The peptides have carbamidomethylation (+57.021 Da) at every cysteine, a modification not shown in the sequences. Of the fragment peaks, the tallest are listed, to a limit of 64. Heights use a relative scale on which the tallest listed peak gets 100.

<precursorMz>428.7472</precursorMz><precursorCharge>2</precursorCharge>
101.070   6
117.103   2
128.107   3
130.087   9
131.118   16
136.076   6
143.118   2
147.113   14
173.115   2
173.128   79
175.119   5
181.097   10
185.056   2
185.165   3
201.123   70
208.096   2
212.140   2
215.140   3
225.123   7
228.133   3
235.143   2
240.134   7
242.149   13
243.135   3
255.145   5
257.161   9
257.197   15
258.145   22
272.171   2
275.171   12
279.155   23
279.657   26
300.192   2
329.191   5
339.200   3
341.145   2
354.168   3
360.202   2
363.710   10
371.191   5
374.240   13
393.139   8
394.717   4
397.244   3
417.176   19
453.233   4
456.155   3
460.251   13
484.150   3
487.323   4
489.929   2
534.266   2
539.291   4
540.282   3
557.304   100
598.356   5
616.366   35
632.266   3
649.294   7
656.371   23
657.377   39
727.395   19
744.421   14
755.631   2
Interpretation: TVVPTSPR
Match confidence: 0.98
Modifications: none | Elemental formula: C37H65N11O12 | Theoretical neutral mass: 855.4814 Da | Matched intensity: 44% | Neutral mass: 855.480 Da | Residues the ladder does not order: T1-V2, T5-S6
Annotation:
  557.304 y5
  173.128 a2
  201.123 b2
  279.155 y5++
  656.371 y6
  460.251 y4
  255.145 y2-NH3
  175.119 y1
  539.291 y5-H2O
  540.282 y5-NH3
  397.244 b4
  300.192 b3
  272.171 y2
Probably mixed in: LQEIVQK/2 at m/z 429.26, with y1 147.113, b2 242.149, y2 275.171, b3 371.191, y3 374.240, y4 487.323, y5 616.366, y6 744.421

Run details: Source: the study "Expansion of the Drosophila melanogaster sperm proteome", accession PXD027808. Sample species: Drosophila melanogaster. Experimental condition: strain: w1118; material: sperm from seminal vesicles; time: 7 days old; medium: cornmeal medium. enzyme=trypsin. The peptides were measured on Q Exactive.